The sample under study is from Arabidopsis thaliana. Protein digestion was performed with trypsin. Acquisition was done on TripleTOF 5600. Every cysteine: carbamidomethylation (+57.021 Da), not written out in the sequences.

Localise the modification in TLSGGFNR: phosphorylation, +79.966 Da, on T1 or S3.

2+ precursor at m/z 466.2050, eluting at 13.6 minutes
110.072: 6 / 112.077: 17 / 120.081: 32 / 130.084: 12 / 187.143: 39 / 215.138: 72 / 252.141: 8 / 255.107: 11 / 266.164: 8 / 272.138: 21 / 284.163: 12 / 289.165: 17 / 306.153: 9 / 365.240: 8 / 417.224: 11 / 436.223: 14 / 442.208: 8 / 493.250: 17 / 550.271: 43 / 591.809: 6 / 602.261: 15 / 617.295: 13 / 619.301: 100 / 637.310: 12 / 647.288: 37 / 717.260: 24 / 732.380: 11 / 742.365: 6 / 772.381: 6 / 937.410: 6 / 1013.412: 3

Localization to S3 is in line with b2 at 215.138 and y6 at 717.260; localization to T1 is not. The site of modification is S3; the peptide is TLS[Phospho]GGFNR.

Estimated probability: 0.99
Assigned peaks: y6-H3PO4 619.301, b2 215.138, y5 550.271, a2 187.143, imm F 120.081, y6 717.260, y2-NH3 272.138, y2 289.165, y4 493.250, y3 436.223, b3-H3PO4 284.163, precursor-H3PO4^2 417.224, y7-H3PO4 732.380